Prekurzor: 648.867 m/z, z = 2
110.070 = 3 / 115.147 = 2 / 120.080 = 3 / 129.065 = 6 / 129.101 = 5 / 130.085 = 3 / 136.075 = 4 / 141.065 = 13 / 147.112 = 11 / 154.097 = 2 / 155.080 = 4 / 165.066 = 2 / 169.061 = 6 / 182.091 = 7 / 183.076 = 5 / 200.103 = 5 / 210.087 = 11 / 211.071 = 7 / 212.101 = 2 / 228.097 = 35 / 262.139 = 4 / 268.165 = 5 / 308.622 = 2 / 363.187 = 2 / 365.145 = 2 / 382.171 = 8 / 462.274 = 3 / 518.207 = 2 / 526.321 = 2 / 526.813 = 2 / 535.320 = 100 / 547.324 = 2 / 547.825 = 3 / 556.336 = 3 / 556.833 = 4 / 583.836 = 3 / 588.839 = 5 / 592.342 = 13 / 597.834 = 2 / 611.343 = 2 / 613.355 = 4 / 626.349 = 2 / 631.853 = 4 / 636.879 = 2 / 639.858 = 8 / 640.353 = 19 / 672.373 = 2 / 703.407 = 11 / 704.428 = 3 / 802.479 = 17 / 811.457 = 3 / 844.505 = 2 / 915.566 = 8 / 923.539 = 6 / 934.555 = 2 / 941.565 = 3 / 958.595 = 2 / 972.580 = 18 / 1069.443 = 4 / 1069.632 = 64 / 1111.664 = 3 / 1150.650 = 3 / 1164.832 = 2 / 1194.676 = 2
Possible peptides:
#1 [Acetyl]-ANPGLVARITDK - 0.99
Calculated monoisotopic mass: 1295.7197 Da; Matched intensity: 73%; Cleavages seen: 9 of 11
Interpreted peaks:
129.101  y1-H2O
130.085  y1-NH3
147.112  y1
155.080  internal PG
200.103  a2
210.087  b2-H2O
211.071  b2-NH3
212.101  internal NP
228.097  b2
262.139  y2
268.165  internal PGL
363.187  y3
365.145  b4-NH3
382.171  b4
535.320  y10++
592.342  y11++
639.858  precursor-H2O++
640.353  precursor-NH3++
703.407  y6
802.479  y7
915.566  y8
972.580  y9
1069.632  y10

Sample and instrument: The biological material was derived from Homo sapiens. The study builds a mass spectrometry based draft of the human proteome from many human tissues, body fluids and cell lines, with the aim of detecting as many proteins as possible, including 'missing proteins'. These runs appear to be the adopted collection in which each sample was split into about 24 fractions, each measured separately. Dissociation method: HCD.